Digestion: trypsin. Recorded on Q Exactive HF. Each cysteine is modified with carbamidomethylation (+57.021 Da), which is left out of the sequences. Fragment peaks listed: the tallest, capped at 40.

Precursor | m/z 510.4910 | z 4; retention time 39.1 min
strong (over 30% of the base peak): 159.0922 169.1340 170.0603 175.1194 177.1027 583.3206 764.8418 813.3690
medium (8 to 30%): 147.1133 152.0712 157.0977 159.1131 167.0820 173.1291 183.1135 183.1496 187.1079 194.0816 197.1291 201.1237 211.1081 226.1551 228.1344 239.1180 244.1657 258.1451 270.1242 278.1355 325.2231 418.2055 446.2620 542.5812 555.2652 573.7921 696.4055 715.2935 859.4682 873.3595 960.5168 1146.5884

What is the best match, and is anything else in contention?
#1 VQWPPRELCSACHNER - secure

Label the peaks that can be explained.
[(159.0922, "W immonium"), (175.1194, "y1"), (211.1081, "b2-NH3"), (228.1344, "b2"), (278.1355, "y4^2"), (418.2055, "y3"), (542.5812, "y13^3"), (555.2652, "y4"), (715.2935, "y5"), (764.8418, "y12^2"), (813.3690, "y13^2"), (873.3595, "y7")]

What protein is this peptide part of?
Sulfhydryl oxidase 1 (QSOX1, O00391), residues 501 to 516.

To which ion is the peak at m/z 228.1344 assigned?
You are looking at b2 at m/z 228.1344, which corresponds to the first 2 residues (VQ), charge 1+.

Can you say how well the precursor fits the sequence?
Calculated m/z: 510.4888; error: +4.3 ppm.

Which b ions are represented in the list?
b2.